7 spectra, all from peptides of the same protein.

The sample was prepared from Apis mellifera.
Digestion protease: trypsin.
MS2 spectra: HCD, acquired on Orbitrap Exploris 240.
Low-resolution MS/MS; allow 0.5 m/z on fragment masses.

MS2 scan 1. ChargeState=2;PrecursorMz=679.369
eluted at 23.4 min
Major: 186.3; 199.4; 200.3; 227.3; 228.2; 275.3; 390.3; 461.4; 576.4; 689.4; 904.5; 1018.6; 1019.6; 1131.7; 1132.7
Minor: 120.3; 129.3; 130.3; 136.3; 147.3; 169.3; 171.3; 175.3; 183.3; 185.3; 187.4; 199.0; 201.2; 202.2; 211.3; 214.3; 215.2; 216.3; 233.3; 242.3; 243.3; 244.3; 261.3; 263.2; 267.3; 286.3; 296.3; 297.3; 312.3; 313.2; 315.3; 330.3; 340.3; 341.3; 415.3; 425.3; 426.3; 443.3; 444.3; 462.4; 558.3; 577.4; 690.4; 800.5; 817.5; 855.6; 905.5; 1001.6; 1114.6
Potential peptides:
  LIINSQIDADGAK, probability 99%
Peaks accounted for:
y1-H2O: 129.3
y1: 147.3
a2: 199.4
b2: 227.3
y3: 275.3
b3: 340.3
y4: 390.3
y5-H2O: 443.3
y5: 461.4
y5 13C: 462.4
y6-H2O: 558.3
y6: 576.4
y6 13C: 577.4
y7: 689.4
y7 13C: 690.4
y8-NH3: 800.5
y8: 817.5
y9: 904.5
y9 13C: 905.5
y10-NH3: 1001.6
y10: 1018.6
y10 13C: 1019.6
y11-NH3: 1114.6
y11: 1131.7
y11 13C: 1132.7

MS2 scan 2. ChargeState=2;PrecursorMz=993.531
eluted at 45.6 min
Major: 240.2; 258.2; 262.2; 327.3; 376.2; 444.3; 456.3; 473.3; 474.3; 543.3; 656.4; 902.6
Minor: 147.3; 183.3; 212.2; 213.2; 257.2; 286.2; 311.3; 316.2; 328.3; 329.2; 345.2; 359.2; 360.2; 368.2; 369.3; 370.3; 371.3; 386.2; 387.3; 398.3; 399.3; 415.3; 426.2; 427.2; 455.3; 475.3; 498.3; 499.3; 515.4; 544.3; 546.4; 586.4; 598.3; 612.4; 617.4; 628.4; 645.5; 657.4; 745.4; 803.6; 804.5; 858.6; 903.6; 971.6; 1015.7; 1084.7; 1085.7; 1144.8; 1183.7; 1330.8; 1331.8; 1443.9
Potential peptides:
  KEADVIFVIEQQIPNDK, probability 99%
Peaks accounted for:
y1: 147.3
b2-H2O: 240.2
b2: 258.2
y2: 262.2
b3-H2O: 311.3
b3: 329.2
y3-NH3: 359.2
y3: 376.2
b4-H2O: 426.2
b4: 444.3
y4-H2O: 455.3
y4-NH3: 456.3
y4: 473.3
y4 13C: 474.3
a5: 515.4
b5: 543.3
b5 13C: 544.3
y5: 586.4
a6: 628.4
b6: 656.4
b6 13C: 657.4
b7: 803.6
b7 13C: 804.5
b8: 902.6
b8 13C: 903.6
y8: 971.6
b9: 1015.7
y9: 1084.7
y9 13C: 1085.7
b10: 1144.8
y10: 1183.7
y11: 1330.8
y11 13C: 1331.8
y12: 1443.9

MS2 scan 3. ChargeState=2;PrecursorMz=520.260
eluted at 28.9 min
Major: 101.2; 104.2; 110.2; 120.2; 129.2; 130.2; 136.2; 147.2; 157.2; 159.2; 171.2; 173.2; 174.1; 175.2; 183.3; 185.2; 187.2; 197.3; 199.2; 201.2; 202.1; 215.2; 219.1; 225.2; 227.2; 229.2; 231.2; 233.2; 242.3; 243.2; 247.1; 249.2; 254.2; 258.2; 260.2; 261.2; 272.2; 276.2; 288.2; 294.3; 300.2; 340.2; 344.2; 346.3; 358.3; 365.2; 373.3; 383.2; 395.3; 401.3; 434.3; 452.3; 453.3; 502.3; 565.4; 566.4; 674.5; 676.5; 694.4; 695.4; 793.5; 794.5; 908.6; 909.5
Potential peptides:
  MDVELGTFK, probability 99%
Peaks accounted for:
imm. F: 120.2
y1-H2O: 129.2
y1: 147.2
a2: 219.1
b2-H2O: 229.2
b2: 247.1
y2-H2O: 276.2
y2: 294.3
b3: 346.3
y3: 395.3
y4-H2O: 434.3
y4: 452.3
y4 13C: 453.3
y5: 565.4
y5 13C: 566.4
y6-H2O: 676.5
y6: 694.4
y6 13C: 695.4
y7: 793.5
y7 13C: 794.5
y8: 908.6
y8 13C: 909.5

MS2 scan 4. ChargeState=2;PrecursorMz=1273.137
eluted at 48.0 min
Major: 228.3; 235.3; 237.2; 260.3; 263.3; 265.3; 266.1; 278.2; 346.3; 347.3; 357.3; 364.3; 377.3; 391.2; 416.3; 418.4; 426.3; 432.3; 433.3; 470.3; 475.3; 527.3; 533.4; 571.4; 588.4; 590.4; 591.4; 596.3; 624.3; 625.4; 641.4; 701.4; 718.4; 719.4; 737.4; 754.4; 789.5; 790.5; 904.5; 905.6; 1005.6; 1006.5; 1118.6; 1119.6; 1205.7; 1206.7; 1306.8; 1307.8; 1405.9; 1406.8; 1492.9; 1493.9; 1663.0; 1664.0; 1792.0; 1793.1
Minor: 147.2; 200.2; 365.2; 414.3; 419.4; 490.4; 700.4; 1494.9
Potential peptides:
  TYVYNLEGLSVTSITDAQGDASLK, probability 99%
Peaks accounted for:
y1: 147.2
a2: 237.2
y2: 260.3
b2: 265.3
b3-H2O: 346.3
y3: 347.3
b3: 364.3
b3 13C: 365.2
y4: 418.4
y4 13C: 419.4
b4: 527.3
y5: 533.4
y6: 590.4
y6 13C: 591.4
b5-NH3: 624.3
b5-NH3 13C: 625.4
b5: 641.4
y7-H2O: 700.4
y7-NH3: 701.4
y7: 718.4
y7 13C: 719.4
b6-NH3: 737.4
b6: 754.4
y8: 789.5
y8 13C: 790.5
y9: 904.5
y9 13C: 905.6
y10: 1005.6
y10 13C: 1006.5
y11: 1118.6
y11 13C: 1119.6
y12: 1205.7
y12 13C: 1206.7
y13: 1306.8
y13 13C: 1307.8
y14: 1405.9
y14 13C: 1406.8
y15: 1492.9
y15 13C: 1493.9
y17: 1663.0
y17 13C: 1664.0
y18: 1792.0
y18 13C: 1793.1

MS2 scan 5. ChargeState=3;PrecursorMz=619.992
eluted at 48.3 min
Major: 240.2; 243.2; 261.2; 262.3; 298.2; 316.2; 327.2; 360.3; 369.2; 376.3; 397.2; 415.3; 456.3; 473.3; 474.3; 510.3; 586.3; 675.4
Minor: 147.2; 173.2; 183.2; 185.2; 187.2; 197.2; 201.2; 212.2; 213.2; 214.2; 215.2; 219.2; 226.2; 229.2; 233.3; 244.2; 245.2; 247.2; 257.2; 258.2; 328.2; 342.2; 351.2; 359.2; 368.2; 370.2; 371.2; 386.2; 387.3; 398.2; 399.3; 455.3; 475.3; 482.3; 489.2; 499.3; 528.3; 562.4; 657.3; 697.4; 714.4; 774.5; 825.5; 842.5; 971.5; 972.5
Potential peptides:
  EADVIFVIEQQIPNDK, probability 99%
Peaks accounted for:
y1: 147.2
a2: 173.2
b2-H2O: 183.2
b2: 201.2
y2: 262.3
b3-H2O: 298.2
b3: 316.2
y3-NH3: 359.2
y3: 376.3
a4: 387.3
b4-H2O: 397.2
b4-H2O 13C: 398.2
b4: 415.3
y4-H2O: 455.3
y4-NH3: 456.3
y4: 473.3
y4 13C: 474.3
b5-H2O: 510.3
b5: 528.3
y5: 586.3
b6: 675.4
y6-NH3: 697.4
y6: 714.4
b7: 774.5
y7-NH3: 825.5
y7: 842.5
y8: 971.5
y8 13C: 972.5

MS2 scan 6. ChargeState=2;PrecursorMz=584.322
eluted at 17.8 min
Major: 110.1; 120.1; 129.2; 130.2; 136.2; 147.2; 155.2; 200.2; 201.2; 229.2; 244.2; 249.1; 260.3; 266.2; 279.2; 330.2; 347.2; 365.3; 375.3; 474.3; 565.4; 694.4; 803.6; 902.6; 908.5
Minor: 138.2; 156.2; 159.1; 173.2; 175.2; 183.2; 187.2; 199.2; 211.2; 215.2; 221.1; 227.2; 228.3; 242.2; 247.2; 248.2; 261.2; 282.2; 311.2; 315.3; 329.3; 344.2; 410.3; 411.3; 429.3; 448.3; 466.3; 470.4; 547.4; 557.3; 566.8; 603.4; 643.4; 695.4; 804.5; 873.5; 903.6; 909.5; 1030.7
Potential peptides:
  HQVTVEVDLK, probability 99%
Peaks accounted for:
y1-H2O: 129.2
y1: 147.2
y2-H2O: 242.2
b2-H2O: 248.2
b2-NH3: 249.1
y2: 260.3
b2: 266.2
b3-H2O: 347.2
b3: 365.3
y3: 375.3
b4-H2O: 448.3
b4: 466.3
y4: 474.3
b5-H2O: 547.4
b5: 565.4
y5: 603.4
b6: 694.4
b6 13C: 695.4
y7: 803.6
y7 13C: 804.5
y8: 902.6
y8 13C: 903.6
b8: 908.5
b8 13C: 909.5
y9: 1030.7

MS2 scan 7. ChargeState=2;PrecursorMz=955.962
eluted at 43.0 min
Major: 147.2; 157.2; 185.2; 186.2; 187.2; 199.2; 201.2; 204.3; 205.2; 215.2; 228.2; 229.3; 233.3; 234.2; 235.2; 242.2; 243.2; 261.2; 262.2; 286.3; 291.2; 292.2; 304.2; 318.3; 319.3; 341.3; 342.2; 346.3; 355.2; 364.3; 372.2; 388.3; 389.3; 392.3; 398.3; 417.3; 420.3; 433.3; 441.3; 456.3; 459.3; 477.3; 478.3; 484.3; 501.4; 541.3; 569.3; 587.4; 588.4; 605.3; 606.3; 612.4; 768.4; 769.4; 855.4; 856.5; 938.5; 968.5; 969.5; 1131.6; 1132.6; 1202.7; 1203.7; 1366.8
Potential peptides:
  LFGVEYAYLSYQGEGSK, probability 99%
Peaks accounted for:
y1: 147.2
a2: 233.3
y2: 234.2
b2: 261.2
y3: 291.2
b3: 318.3
a4: 389.3
b4: 417.3
y4: 420.3
y5-H2O: 459.3
y5: 477.3
y5 13C: 478.3
y6-H2O: 587.4
y6-NH3: 588.4
y6: 605.3
y6 13C: 606.3
y7: 768.4
y7 13C: 769.4
y8: 855.4
y8 13C: 856.5
y9: 968.5
y9 13C: 969.5
y10: 1131.6
y10 13C: 1132.6
y11: 1202.7
y11 13C: 1203.7

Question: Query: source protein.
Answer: Apolipophorins (LOC408961, A0A7M7SQ18).